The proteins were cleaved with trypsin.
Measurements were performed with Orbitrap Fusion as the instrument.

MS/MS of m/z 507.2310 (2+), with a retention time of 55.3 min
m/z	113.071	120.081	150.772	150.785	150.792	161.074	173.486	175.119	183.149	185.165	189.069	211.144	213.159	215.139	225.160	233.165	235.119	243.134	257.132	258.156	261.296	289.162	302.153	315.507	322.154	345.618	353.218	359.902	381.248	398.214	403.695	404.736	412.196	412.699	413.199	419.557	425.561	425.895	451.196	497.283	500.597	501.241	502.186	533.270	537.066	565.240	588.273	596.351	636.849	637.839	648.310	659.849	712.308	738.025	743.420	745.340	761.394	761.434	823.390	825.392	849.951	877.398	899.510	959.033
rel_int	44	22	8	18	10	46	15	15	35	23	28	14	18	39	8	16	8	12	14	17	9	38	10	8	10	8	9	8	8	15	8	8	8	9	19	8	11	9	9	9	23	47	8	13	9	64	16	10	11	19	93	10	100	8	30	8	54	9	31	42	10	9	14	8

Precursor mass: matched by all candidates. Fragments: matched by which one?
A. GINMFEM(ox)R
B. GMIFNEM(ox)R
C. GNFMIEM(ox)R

Option B. Matching b and y ions: 3 for A, 9 for B and 3 for C.

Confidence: 0.99
Identified fragments:
  120.081 immonium F
  161.074 a2
  175.119 y1
  189.069 b2
  258.156 y2-64
  302.153 b3
  322.154 y2
  413.199 y6^2
  451.196 y3
  501.241 y4-64
  565.240 y4
  648.310 y5-64
  712.308 y5
  761.394 y6-64
  825.392 y6